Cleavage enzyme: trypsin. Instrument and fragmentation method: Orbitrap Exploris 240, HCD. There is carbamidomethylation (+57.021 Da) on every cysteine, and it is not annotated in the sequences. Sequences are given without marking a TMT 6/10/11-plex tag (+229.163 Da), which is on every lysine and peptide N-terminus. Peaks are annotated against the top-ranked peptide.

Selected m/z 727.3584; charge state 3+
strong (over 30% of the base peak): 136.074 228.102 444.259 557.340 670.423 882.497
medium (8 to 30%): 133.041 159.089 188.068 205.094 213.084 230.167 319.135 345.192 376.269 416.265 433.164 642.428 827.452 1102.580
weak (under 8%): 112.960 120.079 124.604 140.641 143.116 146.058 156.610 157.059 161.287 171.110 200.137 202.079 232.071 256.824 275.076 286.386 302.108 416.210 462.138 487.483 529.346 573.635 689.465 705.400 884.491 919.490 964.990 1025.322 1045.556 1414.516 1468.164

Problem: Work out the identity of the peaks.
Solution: 205.094 = y1 +W, 319.135 = y2 +N, 345.192 = b1 +D, 444.259 = b2 +V, 557.340 = b3 +L, 670.423 = b4 +L, 882.497 = b6 +PD, 1045.556 = b7 +Y, 1102.580 = b8 +G, 302.108 = y2-NH3, 462.138 = y3-NH3, 416.265 = a2, 529.346 = a3, 642.428 = a4, 143.116 = int GL-CO, 171.110 = int GL, 202.079 = int SN, 213.084 = int PD, 232.071 = int AC, 275.076 = int CN, 416.210 = int SNLT, 433.164 = int PDYG, 133.041 = immonium C(cam), 136.074 = immonium Y, 159.089 = immonium W, 230.167 = intact tag

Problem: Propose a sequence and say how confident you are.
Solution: DVLLPDYGLSNLTACNW
Confidence: secure, 99%
Competing matches: none